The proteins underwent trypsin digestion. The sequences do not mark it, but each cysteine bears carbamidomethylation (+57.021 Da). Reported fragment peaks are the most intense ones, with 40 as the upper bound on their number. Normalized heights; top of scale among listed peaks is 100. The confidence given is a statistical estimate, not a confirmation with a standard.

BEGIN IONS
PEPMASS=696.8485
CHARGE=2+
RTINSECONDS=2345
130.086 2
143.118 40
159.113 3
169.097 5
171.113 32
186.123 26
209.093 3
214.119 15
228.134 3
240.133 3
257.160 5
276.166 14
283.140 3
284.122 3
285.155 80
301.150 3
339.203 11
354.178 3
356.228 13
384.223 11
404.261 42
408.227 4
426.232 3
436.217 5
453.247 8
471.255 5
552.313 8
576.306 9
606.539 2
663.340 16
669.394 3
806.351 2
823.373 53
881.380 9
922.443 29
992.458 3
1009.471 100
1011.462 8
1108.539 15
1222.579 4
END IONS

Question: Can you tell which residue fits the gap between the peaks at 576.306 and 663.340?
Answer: The spacing of 87.034 matches serine (S), whose residue mass is 87.032.

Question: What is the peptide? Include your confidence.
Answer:
* GLNVSVCSGDTRK (0.99)

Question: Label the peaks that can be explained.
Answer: 130.086: y1-NH3, 143.118: a2, 171.113: b2, 186.123: int NV-CO, 214.119: int NV, 228.134: int LN, 257.160: a3, 283.140: int NVS-H2O, 285.155: b3, 301.150: int NVS, 356.228: a4, 384.223: b4, 404.261: y3, 453.247: b5-H2O, 471.255: b5, 552.313: b6-H2O, 576.306: y5, 663.340: y6, 806.351: y7-NH3, 823.373: y7, 922.443: y8, 1009.471: y9, 1108.539: y10, 1222.579: y11

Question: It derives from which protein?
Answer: DUF1104 domain-containing protein (HPATCC43504_00918, A0AAD1DAZ3, Helicobacter pylori), residues 112 to 124; number of other genes with the same peptide: 25.

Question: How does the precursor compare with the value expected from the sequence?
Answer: The deviation from the calculated m/z of 696.8486 is -0.2 ppm.